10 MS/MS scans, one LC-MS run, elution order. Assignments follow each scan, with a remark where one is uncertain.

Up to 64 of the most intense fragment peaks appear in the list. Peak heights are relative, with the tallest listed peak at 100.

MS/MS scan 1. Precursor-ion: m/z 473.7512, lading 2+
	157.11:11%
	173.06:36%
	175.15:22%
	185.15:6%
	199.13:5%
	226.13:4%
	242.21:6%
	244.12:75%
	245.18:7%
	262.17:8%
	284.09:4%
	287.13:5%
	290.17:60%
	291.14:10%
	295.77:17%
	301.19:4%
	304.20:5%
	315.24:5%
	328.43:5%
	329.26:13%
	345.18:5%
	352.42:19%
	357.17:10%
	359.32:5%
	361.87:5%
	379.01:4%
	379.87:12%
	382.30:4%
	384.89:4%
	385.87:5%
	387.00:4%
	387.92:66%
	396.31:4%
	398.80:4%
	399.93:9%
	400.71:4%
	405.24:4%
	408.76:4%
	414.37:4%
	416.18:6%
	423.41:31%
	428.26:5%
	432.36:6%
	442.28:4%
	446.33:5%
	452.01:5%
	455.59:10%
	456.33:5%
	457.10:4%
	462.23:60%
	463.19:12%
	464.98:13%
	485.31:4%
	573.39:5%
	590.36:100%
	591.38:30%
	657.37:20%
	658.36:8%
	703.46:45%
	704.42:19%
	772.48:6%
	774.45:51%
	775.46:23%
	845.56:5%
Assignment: TAAIKGDDR
Match confidence: 0.99
Formula: C38H67N13O15; Precursor error: -0.1 ppm; Bonds covered: 8 of 8; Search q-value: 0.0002
Interpreted peaks: 590.36 (y5); 244.12 (b3); 387.92 (y7²⁺); 462.23 (y4); 290.17 (y2); 774.45 (y7); 703.46 (y6); 173.06 (b2); 423.41 (y8²⁺); 591.38 (y5 iso1); 775.46 (y7 iso1); 175.15 (y1); 657.37 (b7); 704.42 (y6 iso1); 352.42 (y6²⁺); 295.77 (y5²⁺); 329.26 (a4 or b7²⁺); 464.98 (parent-H2O²⁺); 463.19 (y4 iso1); 157.11 (y1-H2O); 357.17 (b4); 658.36 (b7 iso1); 772.48 (b8); 845.56 (y8); 573.39 (y5-NH3); 226.13 (b3-H2O); 485.31 (b5); 405.24 (y3)

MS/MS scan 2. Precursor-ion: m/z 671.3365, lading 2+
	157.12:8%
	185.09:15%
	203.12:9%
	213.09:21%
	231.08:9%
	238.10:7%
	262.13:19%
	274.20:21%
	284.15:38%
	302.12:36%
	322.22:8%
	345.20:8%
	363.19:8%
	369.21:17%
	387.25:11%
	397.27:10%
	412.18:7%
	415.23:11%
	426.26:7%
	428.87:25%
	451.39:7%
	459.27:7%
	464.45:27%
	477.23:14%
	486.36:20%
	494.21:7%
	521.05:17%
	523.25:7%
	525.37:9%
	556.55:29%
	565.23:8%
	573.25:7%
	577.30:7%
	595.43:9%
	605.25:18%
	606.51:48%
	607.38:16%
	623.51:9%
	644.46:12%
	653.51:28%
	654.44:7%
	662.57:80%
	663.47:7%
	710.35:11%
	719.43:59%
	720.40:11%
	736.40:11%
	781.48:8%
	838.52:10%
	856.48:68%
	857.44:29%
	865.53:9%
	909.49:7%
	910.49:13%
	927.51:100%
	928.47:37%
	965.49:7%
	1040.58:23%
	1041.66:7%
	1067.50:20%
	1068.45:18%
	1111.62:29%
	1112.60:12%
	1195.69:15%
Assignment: ETAIAHLENTDK
Match confidence: 0.99
Formula: C56H92N16O22; Precursor error: +0.9 ppm; Bonds covered: 9 of 11; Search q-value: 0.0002
Interpreted peaks: 927.51 (y8); 662.57 (parent-H2O²⁺); 856.48 (y7); 719.43 (y6); 606.51 (y5); 284.15 (b3-H2O); 928.47 (y8 iso1); 302.12 (b3); 857.44 (y7 iso1); 1111.62 (y10); 556.55 (y10²⁺); 464.45 (y8²⁺); 428.87 (y7²⁺); 1040.58 (y9); 213.09 (b2-H2O); 274.20 (a3); 486.36 (b5); 262.13 (y2); 521.05 (y9²⁺); 607.38 (y5 iso1); 1195.69 (b11 or y11-NH3); 477.23 (y4); 910.49 (y8-NH3); 1112.60 (y10 iso1); 736.40 (b7); 387.25 (a4); 720.40 (y6 iso1); 415.23 (b4); 397.27 (b4-H2O); 623.51 (b6); 865.53 (b8); 203.12 (a2); 231.08 (b2); 363.19 (y3); 345.20 (y3-H2O); 459.27 (y4-H2O); 909.49 (y8-H2O); 1041.66 (y9 iso1)

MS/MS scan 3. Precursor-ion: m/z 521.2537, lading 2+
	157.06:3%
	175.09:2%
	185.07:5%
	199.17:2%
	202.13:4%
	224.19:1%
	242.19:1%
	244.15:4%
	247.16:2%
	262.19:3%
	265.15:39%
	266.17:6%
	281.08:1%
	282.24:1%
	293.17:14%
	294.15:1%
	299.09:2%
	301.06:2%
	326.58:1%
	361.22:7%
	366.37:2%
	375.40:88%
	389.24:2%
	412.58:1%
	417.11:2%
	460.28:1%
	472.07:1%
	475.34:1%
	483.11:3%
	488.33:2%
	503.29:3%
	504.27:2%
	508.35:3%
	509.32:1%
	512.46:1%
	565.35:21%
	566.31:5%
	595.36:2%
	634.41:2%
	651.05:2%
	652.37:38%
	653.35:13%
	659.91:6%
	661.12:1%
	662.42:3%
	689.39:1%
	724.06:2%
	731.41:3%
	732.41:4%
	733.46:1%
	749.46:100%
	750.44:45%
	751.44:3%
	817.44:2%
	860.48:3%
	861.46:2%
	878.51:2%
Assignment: YEPSGFVSR
Match confidence: 0.99
Formula: C47H68N12O15; Precursor error: +0.1 ppm; Bonds covered: 7 of 8; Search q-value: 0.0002
Interpreted peaks: 749.46 (y7); 375.40 (y7²⁺); 750.44 (y7 iso1); 265.15 (a2); 652.37 (y6); 565.35 (y5); 293.17 (b2); 653.35 (y6 iso1); 361.22 (y3); 566.31 (y5 iso1); 732.41 (y7-NH3); 244.15 (y2-H2O); 731.41 (y7-H2O); 157.06 (y1-H2O); 860.48 (y8-H2O); 508.35 (y4); 262.19 (y2); 175.09 (y1); 733.46 (y7-NH3 iso1); 509.32 (y4 iso1)

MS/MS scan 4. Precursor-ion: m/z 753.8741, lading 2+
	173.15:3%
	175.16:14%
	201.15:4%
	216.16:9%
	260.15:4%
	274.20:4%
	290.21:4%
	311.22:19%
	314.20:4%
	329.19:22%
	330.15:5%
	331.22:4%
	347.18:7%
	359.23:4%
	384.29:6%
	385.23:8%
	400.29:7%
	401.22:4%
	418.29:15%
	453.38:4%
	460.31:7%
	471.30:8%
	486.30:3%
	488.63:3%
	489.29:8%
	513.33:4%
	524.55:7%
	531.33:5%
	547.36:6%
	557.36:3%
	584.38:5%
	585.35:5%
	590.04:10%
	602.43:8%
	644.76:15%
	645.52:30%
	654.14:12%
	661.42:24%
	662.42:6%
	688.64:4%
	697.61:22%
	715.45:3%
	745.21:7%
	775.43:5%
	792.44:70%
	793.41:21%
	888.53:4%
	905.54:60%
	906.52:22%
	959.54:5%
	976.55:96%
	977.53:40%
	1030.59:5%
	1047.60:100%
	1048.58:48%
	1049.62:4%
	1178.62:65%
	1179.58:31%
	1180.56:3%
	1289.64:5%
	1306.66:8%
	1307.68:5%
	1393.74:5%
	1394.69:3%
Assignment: LSQMAAIMNEKDR
Match confidence: 0.99
Formula: C61H107N19O21S2; Precursor error: +0.4 ppm; Bonds covered: 12 of 12; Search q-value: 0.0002
Interpreted peaks: 1047.60 (y9); 976.55 (y8); 792.44 (y6); 1178.62 (y10); 905.54 (y7); 1048.58 (y9 iso1); 977.53 (y8 iso1); 1179.58 (y10 iso1); 661.42 (y5); 697.61 (y12²⁺); 906.52 (y7 iso1); 329.19 (b3); 793.41 (y6 iso1); 311.22 (b3-H2O); 418.29 (y3); 175.16 (y1); 654.14 (y11²⁺); 590.04 (y10²⁺); 602.43 (b6); 1306.66 (y11); 400.29 (y3-H2O); 524.55 (y9²⁺); 460.31 (b4); 547.36 (y4); 662.42 (y5 iso1); 531.33 (b5); 585.35 (b6-NH3); 775.43 (y6-NH3); 1030.59 (y9-NH3); 959.54 (y8-NH3); 1307.68 (y11 iso1); 584.38 (b6-H2O); 1289.64 (y11-NH3); 1393.74 (y12); 888.53 (y7-NH3); 290.21 (y2); 201.15 (b2); 513.33 (b5-H2O); 453.38 (y7²⁺); 1394.69 (y12 iso1); 173.15 (a2); 715.45 (b7)

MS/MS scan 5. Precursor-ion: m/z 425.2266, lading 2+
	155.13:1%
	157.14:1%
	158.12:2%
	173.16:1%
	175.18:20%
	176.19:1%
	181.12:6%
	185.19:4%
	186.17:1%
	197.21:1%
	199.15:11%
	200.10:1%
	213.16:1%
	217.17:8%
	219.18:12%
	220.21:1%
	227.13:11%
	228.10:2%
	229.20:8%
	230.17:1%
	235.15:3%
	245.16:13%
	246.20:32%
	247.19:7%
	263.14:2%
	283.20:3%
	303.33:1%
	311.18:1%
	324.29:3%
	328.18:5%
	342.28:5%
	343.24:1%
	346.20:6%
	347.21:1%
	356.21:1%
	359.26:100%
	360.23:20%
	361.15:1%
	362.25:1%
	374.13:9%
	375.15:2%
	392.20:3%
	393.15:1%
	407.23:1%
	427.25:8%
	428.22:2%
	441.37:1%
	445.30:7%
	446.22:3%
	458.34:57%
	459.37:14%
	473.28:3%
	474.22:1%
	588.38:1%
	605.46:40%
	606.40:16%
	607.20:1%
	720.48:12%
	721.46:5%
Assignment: EDFVLAR
Match confidence: 0.99
Formula: C38H60N10O12; Precursor error: -0.7 ppm; Bonds covered: 6 of 6; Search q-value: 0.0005
Interpreted peaks: 359.26 (y3); 458.34 (y4); 605.46 (y5); 246.20 (y2); 360.23 (y3 iso1); 175.18 (y1); 606.40 (y5 iso1); 459.37 (y4 iso1); 245.16 (b2); 720.48 (y6); 227.13 (b2-H2O); 374.13 (b3-H2O); 229.20 (y2-NH3); 217.17 (a2); 342.28 (y3-NH3); 721.46 (y6 iso1); 473.28 (b4-H2O); 392.20 (b3); 158.12 (y1-NH3)

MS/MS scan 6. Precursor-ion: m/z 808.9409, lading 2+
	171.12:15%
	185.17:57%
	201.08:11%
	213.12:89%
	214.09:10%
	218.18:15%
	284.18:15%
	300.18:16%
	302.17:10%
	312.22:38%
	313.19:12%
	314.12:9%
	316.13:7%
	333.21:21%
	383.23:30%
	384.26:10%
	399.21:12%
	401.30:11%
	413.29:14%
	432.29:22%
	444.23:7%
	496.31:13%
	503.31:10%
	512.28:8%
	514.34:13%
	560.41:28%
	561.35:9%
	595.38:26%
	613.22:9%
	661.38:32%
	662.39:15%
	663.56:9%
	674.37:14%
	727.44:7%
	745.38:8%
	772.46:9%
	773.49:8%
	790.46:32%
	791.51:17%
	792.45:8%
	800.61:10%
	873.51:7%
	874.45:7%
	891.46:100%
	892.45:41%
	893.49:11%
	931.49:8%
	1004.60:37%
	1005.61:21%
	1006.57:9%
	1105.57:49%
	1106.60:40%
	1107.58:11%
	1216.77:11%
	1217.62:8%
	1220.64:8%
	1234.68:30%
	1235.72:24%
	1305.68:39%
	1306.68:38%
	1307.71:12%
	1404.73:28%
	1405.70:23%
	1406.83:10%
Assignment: VIVAETITETGAVDAK
Match confidence: 0.99
Formula: C70H121N17O26; Precursor error: +0.2 ppm; Bonds covered: 13 of 15; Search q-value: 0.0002
Interpreted peaks: 891.46 (y9); 213.12 (b2); 185.17 (a2); 1105.57 (y11); 892.45 (y9 iso1); 1106.60 (y11 iso1); 1305.68 (y13); 1306.68 (y13 iso1); 312.22 (b3); 1004.60 (y10); 790.46 (y8); 661.38 (y7); 383.23 (b4); 1234.68 (y12); 1404.73 (y14); 560.41 (y6); 595.38 (b6-H2O); 1235.72 (y12 iso1); 1405.70 (y14 iso1); 432.29 (y4); 333.21 (y3); 1005.61 (y10 iso1); 791.51 (y8 iso1); 284.18 (a3); 218.18 (y2); 662.39 (y7 iso1); 201.08 (y2-NH3); 384.26 (b4 iso1); 503.31 (y5); 561.35 (y6 iso1); 772.46 (y8-H2O); 512.28 (b5); 316.13 (y3-NH3); 874.45 (y9-NH3); 873.51 (y9-H2O)

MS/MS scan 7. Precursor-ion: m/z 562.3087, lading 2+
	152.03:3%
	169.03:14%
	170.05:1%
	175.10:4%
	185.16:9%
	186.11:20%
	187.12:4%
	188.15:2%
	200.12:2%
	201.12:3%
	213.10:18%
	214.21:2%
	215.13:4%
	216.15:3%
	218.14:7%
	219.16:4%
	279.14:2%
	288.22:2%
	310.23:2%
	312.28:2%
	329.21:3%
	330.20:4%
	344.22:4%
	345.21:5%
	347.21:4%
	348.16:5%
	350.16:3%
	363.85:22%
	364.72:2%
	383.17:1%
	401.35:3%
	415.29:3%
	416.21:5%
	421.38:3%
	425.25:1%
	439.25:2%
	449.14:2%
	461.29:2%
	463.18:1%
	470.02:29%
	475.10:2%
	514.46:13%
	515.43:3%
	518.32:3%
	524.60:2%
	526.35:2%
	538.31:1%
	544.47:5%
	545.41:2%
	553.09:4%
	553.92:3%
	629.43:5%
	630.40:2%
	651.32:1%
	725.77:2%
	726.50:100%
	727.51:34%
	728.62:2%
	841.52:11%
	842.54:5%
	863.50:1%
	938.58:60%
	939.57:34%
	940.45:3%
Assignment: GQPDPDLLIR
Match confidence: 0.99
Formula: C49H82N14O16; Precursor error: -0.4 ppm; Bonds covered: 8 of 9; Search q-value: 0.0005
Interpreted peaks: 726.50 (y6); 938.58 (y8); 939.57 (y8 iso1); 727.51 (y6 iso1); 470.02 (y8²⁺); 363.85 (y6²⁺); 186.11 (b2); 169.03 (b2-NH3); 514.46 (y4); 841.52 (y7); 842.54 (y7 iso1); 629.43 (y5); 175.10 (y1); 401.35 (y3); 515.43 (y4 iso1); 421.38 (y7²⁺); 288.22 (y2); 630.40 (y5 iso1)

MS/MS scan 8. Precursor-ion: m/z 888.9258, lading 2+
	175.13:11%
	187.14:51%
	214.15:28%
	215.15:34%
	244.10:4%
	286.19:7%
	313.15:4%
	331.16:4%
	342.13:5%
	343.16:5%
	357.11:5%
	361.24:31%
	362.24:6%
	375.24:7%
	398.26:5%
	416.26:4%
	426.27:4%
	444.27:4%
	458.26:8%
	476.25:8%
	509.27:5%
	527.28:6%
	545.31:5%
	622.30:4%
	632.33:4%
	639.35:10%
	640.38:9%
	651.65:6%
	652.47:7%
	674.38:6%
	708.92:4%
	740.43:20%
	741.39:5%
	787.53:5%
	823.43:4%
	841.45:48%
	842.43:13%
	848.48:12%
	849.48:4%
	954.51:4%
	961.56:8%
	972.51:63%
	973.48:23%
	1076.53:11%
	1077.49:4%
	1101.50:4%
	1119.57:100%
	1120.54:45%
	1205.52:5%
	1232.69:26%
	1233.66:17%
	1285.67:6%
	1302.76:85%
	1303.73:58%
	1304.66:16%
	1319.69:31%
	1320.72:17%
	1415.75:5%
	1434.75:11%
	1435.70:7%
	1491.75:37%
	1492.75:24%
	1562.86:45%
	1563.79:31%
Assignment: TLAGDSLFMTTYTAER
Match confidence: 0.99
Formula: C77H121N19O27S; Precursor error: -1.7 ppm; Bonds covered: 13 of 15; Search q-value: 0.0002
Interpreted peaks: 1119.57 (y9); 972.51 (y8); 187.14 (a2); 841.45 (y7); 1562.86 (y14); 1120.54 (y9 iso1); 1491.75 (y13); 215.15 (b2); 1563.79 (y14 iso1); 1319.69 (y11); 1232.69 (y10); 1492.75 (y13 iso1); 973.48 (y8 iso1); 740.43 (y6); 1320.72 (y11 iso1); 1233.66 (y10 iso1); 842.43 (y7 iso1); 1434.75 (y12); 175.13 (y1); 639.35 (y5); 476.25 (y4); 375.24 (y3); 1435.70 (y12 iso1); 527.28 (b6-H2O); 545.31 (b6); 741.39 (y6 iso1); 787.53 (b8-H2O); 622.30 (y5-NH3); 954.51 (y8-H2O); 1101.50 (y9-H2O); 708.92 (y12-H2O²⁺); 823.43 (y7-H2O)

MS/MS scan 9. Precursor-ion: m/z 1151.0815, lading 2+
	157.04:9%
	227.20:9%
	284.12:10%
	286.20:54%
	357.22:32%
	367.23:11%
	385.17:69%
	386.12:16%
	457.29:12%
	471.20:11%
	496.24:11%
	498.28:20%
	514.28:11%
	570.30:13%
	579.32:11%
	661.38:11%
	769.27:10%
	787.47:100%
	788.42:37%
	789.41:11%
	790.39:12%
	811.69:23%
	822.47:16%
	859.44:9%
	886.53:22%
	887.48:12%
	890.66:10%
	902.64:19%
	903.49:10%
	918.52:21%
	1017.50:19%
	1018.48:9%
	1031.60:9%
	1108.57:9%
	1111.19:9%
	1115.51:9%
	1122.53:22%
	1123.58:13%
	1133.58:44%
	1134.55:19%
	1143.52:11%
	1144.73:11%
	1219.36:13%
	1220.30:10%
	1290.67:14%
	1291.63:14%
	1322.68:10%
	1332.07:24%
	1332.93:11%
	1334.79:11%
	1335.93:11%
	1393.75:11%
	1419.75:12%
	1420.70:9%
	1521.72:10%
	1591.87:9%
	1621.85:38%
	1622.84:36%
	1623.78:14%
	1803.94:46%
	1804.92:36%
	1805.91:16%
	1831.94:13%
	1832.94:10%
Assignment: LLGGEPLPMATVGQDGADYLQR
Match confidence: 0.90
Formula: C100H161N27O33S; Precursor error: +0.6 ppm; Bonds covered: 9 of 21; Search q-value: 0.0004
Interpreted peaks: 286.20 (y2-NH3); 1621.85 (y15); 1622.84 (y15 iso1); 811.69 (y15²⁺); 1122.53 (y10); 822.47 (y7); 1123.58 (y10 iso1); 1831.94 (y17); 579.32 (y4); 1393.75 (y13); 890.66 (b9-H2O); 1832.94 (y17 iso1); 1322.68 (y12); 284.12 (b3); 227.20 (b2); 157.04 (y1-H2O)

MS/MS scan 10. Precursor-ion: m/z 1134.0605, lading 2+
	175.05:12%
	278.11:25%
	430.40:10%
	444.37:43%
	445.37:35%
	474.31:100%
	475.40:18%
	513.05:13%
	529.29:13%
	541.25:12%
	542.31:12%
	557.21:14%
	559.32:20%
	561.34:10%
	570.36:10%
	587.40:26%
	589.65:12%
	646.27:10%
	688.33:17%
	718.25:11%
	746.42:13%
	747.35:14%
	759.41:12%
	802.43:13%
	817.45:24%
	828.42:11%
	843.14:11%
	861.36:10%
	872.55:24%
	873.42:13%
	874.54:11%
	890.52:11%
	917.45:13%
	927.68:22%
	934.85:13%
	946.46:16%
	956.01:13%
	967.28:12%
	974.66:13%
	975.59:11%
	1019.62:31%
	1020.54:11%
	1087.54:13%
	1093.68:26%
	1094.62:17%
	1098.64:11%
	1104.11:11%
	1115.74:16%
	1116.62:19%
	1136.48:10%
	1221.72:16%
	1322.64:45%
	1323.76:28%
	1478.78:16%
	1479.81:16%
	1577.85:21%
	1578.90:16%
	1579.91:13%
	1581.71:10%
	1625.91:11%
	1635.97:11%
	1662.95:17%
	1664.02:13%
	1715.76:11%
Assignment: VISGGPMM[+15.9949]GVTQFETEIPVMK
Match confidence: 0.80
Competing matches: VISGGPM[+15.9949]MGVTQFETEIPVMK (0.15)
The doubt is over which residue is modified.
Interpreted peaks, assuming the first: 474.31 (y4); 1322.64 (y11); 1323.76 (y11 iso1); 587.40 (y5); 1093.68 (y9); 278.11 (y2); 817.45 (y7); 927.68 (y16²⁺); 475.40 (y4 iso1); 1094.62 (y9 iso1); 1478.78 (y13); 1221.72 (y10); 946.46 (y8); 1479.81 (y13 iso1); 917.45 (a10); 956.01 (y17²⁺); 828.42 (b9-H2O); 1625.91 (y14); 570.36 (y5-NH3)

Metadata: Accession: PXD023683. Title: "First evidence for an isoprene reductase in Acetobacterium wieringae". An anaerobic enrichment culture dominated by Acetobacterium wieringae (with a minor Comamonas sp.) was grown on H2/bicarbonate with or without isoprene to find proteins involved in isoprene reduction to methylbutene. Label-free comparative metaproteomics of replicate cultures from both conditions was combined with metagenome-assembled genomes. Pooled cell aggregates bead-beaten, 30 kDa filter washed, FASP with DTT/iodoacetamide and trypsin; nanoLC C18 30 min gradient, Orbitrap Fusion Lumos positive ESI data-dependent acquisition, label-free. Conditions of this sample: organism: enrichment culture (Acetobacterium wieringae and Comamonas sp.); material: cells; medium: H2/bicarbonate minimal medium; treatment: no isoprene; time: 10 days. Digestion: trypsin. Instrument: Orbitrap Fusion Lumos, HCD. Expect fragment mass errors of up to 0.5 m/z.